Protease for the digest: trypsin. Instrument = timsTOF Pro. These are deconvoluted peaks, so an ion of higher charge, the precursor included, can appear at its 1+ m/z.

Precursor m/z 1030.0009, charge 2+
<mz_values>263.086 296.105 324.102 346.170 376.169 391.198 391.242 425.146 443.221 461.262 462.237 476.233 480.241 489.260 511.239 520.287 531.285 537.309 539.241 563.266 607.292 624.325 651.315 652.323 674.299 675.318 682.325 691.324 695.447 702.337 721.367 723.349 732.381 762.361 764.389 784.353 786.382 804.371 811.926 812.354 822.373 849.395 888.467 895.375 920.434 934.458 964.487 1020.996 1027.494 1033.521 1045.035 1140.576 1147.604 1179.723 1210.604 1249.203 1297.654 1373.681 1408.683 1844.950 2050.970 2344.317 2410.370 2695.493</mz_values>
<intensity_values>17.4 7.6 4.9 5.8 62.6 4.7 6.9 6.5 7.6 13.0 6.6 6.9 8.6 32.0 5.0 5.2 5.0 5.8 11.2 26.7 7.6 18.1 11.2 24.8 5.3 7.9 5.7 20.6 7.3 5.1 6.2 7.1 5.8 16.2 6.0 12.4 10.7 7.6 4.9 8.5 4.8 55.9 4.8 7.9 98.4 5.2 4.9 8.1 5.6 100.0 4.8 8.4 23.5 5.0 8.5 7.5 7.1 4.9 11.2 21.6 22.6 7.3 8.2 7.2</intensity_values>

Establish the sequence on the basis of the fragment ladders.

At charge 2+, a precursor m/z of 1030.0009 gives a neutral mass of 2057.987 Da.

y ladder, read from the C-terminal end, beginning with water plus a proton (19.018):
y ion 476.233: +457.215 = residues left unassigned
y ion 563.266: +87.033 = S
y ion 691.324: +128.058 = Q
y ion 762.361: +71.037 = A
y ion 849.395: +87.034 = S
y ion 920.434: +71.039 = A
y ion 1033.521: +113.087 = L/I
From the last y ion up to MH+: 1025.47 = residues left unassigned

b ladder, read from the N-terminal end, beginning with a proton (1.007):
b2 263.086: +262.079 = a gap that could be D + F, or D + M(+15.99), or M + M
b3 376.169: +113.083 = L/I
b4 489.260: +113.091 = L/I
b5 652.323: +163.063 = Y
b6 812.354: +160.031 = C(+57.02)
b ion 1210.604: +398.250 = residues left unassigned
b ion 1297.654: +87.050 = S

The complement of y 1033.521 lies 214.13 from b 812.354: a gap that could be L/I + T

From these steps alone: (262.079 Da)LLYC(cam)(214.13 Da)LASAQS(457.215 Da). Each L may be isoleucine.

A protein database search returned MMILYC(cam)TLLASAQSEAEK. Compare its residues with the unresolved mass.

262.079 = MM (calculated 262.081)
214.13 = TL (calculated 214.132)
457.215 = EAEK (calculated 457.217)
Calculated mass 2057.984 Da; observed 2057.987 Da.

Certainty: secure, 99%
Ions assigned:
263.086,b2
296.105,internal YC(cam)-CO
324.102,internal YC(cam)
376.169,b3
425.146,internal YC(cam)T
461.262,a4
476.233,y4
489.260,b4
563.266,y5
624.325,y12++
652.323,b5
674.299,y6-NH3
691.324,y6
762.361,y7
784.353,a6
812.354,b6
849.395,y8
895.375,b7-H2O
920.434,y9
964.487,y17++
1020.996,p-H2O++
1033.521,y10
1210.604,b10
1297.654,b11